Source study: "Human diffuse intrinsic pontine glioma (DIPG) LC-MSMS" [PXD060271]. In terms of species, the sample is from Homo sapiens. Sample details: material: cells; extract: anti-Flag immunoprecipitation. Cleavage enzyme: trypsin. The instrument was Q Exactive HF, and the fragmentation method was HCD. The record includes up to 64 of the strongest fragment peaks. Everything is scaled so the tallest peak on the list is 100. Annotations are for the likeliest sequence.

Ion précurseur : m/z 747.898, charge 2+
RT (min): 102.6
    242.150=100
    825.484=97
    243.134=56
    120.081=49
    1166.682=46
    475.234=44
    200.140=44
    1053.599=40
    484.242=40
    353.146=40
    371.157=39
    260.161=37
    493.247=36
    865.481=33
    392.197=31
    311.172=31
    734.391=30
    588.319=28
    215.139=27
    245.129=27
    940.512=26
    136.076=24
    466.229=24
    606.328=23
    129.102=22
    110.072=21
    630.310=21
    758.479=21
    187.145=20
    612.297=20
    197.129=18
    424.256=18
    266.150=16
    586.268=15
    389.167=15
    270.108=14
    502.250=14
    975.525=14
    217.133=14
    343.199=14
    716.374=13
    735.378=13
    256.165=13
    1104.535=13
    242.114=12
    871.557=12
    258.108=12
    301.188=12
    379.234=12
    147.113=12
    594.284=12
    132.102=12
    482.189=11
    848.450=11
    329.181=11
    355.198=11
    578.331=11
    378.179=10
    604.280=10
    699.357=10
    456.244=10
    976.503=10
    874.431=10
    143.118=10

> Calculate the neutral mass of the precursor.
Taking the proton mass 1.00728 off the m/z and then multiplying by 2 gives 1493.781 Da.

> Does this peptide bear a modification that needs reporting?
No reportable modification.

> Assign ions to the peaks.
y1 = 132.102, y2 = 260.161, y7 = 865.481, b4 = 389.167, b5 = 502.250, b6 = 630.310, b8 = 874.431, y2-H2O = 242.150, y2-NH3 = 243.134, y7-NH3 = 848.450, y8-H2O = 975.525, b3-H2O = 270.108, b4-H2O = 371.157, b5-H2O = 484.242, b6-H2O = 612.297, b10-H2O = 1104.535, int. TLQ = 343.199, int. PFF = 392.197, int. PFFT = 493.247, int. PFFTL = 606.328, int. PFFTLQ = 734.391, immonium F = 120.081

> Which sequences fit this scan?
ESATLQPFFTLQL
P(correct): 99%
Lower-ranked matches: none